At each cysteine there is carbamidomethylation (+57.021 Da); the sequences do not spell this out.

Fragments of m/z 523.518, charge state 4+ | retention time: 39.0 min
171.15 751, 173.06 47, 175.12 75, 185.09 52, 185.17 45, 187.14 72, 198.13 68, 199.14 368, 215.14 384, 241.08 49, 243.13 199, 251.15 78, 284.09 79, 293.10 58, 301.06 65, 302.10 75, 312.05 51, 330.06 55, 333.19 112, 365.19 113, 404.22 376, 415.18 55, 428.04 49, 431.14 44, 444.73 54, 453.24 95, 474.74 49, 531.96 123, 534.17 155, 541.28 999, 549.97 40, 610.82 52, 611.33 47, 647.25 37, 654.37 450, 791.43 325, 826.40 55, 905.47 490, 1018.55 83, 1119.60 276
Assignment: VVLEGDEETTLNHIHATGR 50% / VVLEGDEETTINHIHATGR 50%
Measured neutral mass: 2090.043 Da
Marked peaks for the first candidate:
171.15 a2
173.06 int(GD)
175.12 y1
187.14 int(TL-CO)
199.14 b2
215.14 int(TL)
243.13 int(LE)
251.15 int(HI)
284.09 int(EGD-H2O)
302.10 int(EGD)
333.19 y3
365.19 int(LNH)
404.22 y4
415.18 int(LEGD)
444.73 y8-NH3²⁺
453.24 y8²⁺
541.28 y5
610.82 y11²⁺
654.37 y6
791.43 y7
905.47 y8
1018.55 y9
1119.60 y10

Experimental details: Proteolysis was carried out with trypsin.